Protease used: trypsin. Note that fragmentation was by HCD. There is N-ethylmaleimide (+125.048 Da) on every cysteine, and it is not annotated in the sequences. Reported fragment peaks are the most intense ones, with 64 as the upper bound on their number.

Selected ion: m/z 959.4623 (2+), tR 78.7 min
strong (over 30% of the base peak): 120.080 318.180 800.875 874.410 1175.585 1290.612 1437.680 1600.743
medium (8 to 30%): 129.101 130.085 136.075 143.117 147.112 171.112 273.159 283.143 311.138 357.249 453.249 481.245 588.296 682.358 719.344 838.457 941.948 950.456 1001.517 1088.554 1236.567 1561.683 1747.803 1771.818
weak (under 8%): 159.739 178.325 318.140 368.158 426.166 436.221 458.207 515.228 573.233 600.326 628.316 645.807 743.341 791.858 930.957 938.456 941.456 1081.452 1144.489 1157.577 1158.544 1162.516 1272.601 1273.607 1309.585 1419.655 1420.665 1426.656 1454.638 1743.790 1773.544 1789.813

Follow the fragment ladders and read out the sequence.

The precursor, m/z 959.4623 with charge state 2+, has neutral mass 1916.910 Da.

y ladder, starting at 19.018 for water plus a proton, read from the C-terminus:
y1 147.112: +128.094 = K
y3 357.249: +210.137 = a gap that could be L/I + P
y5 682.358: +325.109 = a gap that could be C(+125.05) + P
y6 838.457: +156.099 = R
y7 1001.517: +163.060 = Y
y8 1088.554: +87.037 = S
y9 1175.585: +87.031 = S
y10 1290.612: +115.027 = D
y11 1437.680: +147.068 = F
y12 1600.743: +163.063 = Y
y13 1747.803: +147.060 = F
Delta mass, final y ion to intact peptide (MH+): 170.11 = a gap that could be A + V, or G + L/I

b series (read from the N-terminus; start 1.007, a proton):
b2 171.112: +170.105 = a gap that could be A + V, or G + L/I
b3 318.180: +147.068 = F
b4 481.245: +163.065 = Y
b5 628.316: +147.071 = F
b6 743.341: +115.025 = D
b? 1236.567: +493.226 = an unread stretch
b? 1561.683: +325.116 = a gap that could be C(+125.05) + P
b? 1771.818: +210.135 = a gap that could be L/I + P
From the last b ion to the whole peptide (MH+, less water): 128.09 = K

These singly charged ions give only part of the sequence: [170.105 Da]FYFDSSYR[325.116 Da][210.135 Da]K.

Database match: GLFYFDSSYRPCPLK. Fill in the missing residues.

170.105 Da is GL, whose residues add up to 170.106.
325.116 Da is PC[Nethylmaleimide], whose residues add up to 325.110.
210.135 Da is PL, whose residues add up to 210.137.
Whole peptide: calculated 1916.913 Da, measured 1916.910.

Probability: 99%
Peak identities: 147.11 y1+, 357.25 y3+, 682.36 y5+, 838.46 y6+, 1001.52 y7+, 1088.55 y8+, 1175.59 y9+, 588.30 y9++, 1290.61 y10+, 645.81 y10++, 1437.68 y11+, 719.34 y11++, 1600.74 y12+, 800.88 y12++, 1747.80 y13+, 874.41 y13++, 930.96 y14++, 171.11 b2+, 318.18 b3+, 481.25 b4+, 628.32 b5+, 743.34 b6+, 1236.57 b10+, 1561.68 b12+, 1771.82 b14+, 129.10 y1-H2O+, 130.09 y1-NH3+, 1157.58 y9-H2O+, 1272.60 y10-H2O+, 1420.67 y11-NH3+, 143.12 a2+, 453.25 a4+, 950.46 precursor-H2O++, 283.14 FY-CO internal, 311.14 FY internal, 426.17 YFD internal, 458.21 FYF internal, 573.23 FYFD internal, 120.08 imm. F, 136.08 imm. Y, 1273.61 y10-H2O+ isotope